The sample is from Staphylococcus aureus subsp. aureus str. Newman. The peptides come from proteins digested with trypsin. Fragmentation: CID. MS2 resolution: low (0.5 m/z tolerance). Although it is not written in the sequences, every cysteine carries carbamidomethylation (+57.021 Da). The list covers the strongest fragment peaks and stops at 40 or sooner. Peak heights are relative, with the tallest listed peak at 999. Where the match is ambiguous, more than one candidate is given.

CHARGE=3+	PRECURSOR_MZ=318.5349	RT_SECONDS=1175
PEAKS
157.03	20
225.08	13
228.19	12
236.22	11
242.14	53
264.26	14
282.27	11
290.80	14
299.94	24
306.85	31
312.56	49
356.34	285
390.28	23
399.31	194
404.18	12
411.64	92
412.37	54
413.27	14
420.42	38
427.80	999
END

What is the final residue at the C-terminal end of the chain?
K (lysine).

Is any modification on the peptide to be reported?
No, none.

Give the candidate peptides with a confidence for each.
VGGRLPGGIK
Estimated probability: 99%

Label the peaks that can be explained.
{"y9++": 427.80, "y4-H2O": 356.34, "y8++": 399.31, "prec-H2O+++": 312.56}